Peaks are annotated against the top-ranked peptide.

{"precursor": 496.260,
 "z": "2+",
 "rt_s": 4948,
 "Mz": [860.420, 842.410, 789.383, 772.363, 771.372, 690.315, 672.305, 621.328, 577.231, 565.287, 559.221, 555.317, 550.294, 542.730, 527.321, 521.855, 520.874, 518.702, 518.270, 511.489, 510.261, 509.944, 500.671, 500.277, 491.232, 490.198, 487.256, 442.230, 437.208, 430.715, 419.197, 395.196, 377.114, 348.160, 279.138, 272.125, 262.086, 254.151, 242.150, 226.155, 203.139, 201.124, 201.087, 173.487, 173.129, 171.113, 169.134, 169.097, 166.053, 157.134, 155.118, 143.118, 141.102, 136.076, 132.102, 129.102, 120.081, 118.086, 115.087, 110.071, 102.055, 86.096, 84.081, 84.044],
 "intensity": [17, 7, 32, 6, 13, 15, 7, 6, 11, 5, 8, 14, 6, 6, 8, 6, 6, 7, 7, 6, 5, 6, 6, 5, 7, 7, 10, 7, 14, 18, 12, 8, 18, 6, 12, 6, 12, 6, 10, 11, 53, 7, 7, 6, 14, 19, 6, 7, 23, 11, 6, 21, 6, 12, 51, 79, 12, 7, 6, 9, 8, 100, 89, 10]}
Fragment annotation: 86.096 L/I immonium, 132.102 y1, 173.129 a2, 201.124 b2, 203.139 y2, 348.160 b3, 377.114 internal M[+15.9949]ND, 442.230 internal NDLV, 487.256 precursor-H2O^2+, 490.198 internal IM[+15.9949]ND, 559.221 b5-H2O, 577.231 b5, 672.305 b6-H2O, 690.315 b6, 771.372 b7-H2O, 772.363 b7-NH3, 789.383 b7, 842.410 b8-H2O, 860.420 b8
Hits:
- SIM[+15.9949]NDLVAL (confident, 99%)
Theoretical neutral mass: 990.5056 Da
Share of listed intensity explained: 41%
Protein match: Mitogen-activated protein kinase kinase kinase 3 (MAP3K3, Q99759)
Protein positions: 9-17
Precursor neutral mass: 990.505 Da
Order not shown by the fragments: S1-I2, N4-D5

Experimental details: Source species: Homo sapiens. Experimental condition: run type: fraction series; strain: SK-N-MC expressing HLA-A*02:01; material: cells; health: Ewing sarcoma; treatment: interferon gamma; dose: 100 IU/mL; time: 24 h; extract: HLA class I peptides (bb7.2 immunoprecipitation); fraction: 6. No digest: the peptides were measured without adding a protease. The spectra come from Orbitrap Fusion, and fragmentation was by HCD.